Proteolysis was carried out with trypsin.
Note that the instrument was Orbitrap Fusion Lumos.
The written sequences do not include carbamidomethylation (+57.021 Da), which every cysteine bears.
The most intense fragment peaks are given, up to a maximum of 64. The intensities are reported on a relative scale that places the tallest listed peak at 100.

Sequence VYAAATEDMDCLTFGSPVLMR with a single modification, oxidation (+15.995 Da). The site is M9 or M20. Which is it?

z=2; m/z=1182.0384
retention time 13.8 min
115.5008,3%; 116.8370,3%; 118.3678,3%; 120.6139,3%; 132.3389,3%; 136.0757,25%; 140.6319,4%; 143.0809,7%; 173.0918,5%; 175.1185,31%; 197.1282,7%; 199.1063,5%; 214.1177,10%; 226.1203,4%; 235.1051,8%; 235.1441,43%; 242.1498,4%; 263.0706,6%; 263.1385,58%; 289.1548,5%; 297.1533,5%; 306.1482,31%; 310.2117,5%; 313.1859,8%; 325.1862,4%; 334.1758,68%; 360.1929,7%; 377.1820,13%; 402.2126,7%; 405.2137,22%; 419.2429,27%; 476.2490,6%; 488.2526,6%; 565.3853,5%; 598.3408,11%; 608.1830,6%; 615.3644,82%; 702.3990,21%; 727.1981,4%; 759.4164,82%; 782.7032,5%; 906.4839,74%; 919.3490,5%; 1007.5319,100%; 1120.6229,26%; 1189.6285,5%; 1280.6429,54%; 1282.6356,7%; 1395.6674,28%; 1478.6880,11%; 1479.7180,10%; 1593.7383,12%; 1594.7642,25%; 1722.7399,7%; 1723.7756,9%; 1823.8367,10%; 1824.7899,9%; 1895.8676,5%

Modification site M9, peptide VYAAATEDM[Oxidation]DCLTFGSPVLMR. Ion(s) y5 at 615.3644, y7 at 759.4164 and y9 at 1007.5319: match for M9, no match for M20.

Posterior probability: 99%
Annotated peaks: imm(Y) at 136.0757 | int. AA at 143.0809 | int. AT at 173.0918 | y1 at 175.1185 | int. PV at 197.1282 | int. AAA at 214.1177 | int. YA at 235.1051 | a2 at 235.1441 | int. DM[Oxidation] at 263.0706 | b2 at 263.1385 | int. PVL at 310.2117 | b3 at 334.1758 | int. YAAA at 377.1820 | y3-NH3 at 402.2126 | b4 at 405.2137 | y3 at 419.2429 | b5 at 476.2490 | y5-NH3 at 598.3408 | y5 at 615.3644 | y6 at 702.3990 | y7 at 759.4164 | y8 at 906.4839 | y9 at 1007.5319 | y10 at 1120.6229 | y11 at 1280.6429 | y12 at 1395.6674 | y14-CH4SO at 1593.7383 | y16-CH4SO at 1823.8367